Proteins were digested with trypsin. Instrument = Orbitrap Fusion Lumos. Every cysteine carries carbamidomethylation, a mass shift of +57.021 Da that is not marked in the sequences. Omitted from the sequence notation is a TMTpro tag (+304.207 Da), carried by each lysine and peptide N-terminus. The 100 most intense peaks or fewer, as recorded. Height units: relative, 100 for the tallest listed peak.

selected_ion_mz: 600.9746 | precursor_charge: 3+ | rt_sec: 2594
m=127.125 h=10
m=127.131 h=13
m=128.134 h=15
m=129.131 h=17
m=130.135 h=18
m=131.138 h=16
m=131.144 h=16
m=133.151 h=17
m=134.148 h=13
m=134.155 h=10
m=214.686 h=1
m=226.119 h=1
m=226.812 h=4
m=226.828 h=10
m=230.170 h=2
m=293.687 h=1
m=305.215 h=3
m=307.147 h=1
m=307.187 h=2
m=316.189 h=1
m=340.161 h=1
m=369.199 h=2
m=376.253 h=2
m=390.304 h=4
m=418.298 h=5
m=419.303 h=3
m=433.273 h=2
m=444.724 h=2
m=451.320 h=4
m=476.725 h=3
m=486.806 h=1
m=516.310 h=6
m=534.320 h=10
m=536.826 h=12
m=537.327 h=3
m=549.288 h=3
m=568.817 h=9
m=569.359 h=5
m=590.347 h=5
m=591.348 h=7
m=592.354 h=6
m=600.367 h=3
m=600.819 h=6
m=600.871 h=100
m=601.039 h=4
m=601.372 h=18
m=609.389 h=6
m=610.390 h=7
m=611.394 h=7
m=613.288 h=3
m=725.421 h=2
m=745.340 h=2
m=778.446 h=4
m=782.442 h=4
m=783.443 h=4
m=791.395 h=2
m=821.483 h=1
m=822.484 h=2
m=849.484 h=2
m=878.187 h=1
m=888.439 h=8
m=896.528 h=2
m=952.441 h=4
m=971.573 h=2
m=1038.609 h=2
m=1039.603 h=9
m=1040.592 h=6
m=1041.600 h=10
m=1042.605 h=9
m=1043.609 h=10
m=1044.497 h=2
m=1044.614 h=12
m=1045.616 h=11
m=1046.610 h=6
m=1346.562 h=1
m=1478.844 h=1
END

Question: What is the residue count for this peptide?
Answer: 15 amino acid residues.

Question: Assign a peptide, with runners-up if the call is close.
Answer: AGTPFAPGANPM(ox)HGR
Probability correct: 0.99

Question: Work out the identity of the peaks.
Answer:
- reporter ion, 127.13
- reporter ion, 127.13
- reporter ion, 128.13
- reporter ion, 129.13
- reporter ion, 130.14
- reporter ion, 131.14
- reporter ion, 131.14
- reporter ion, 133.15
- reporter ion, 134.15
- reporter ion, 134.16
- cleaved tag, 305.22
- y5^2, 307.15
- y3, 369.20
- b1, 376.25
- b2, 433.27
- y9-64^2, 444.72
- y9^2, 476.73
- b3-18, 516.31
- b3, 534.32
- y5-64, 549.29
- y5, 613.29
- b5, 778.45
- y8-64, 791.40
- a6, 821.48
- b6, 849.48
- y9-64, 888.44
- y9, 952.44

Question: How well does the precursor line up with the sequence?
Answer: The error is -2.3 ppm, given a calculated m/z of 600.9760.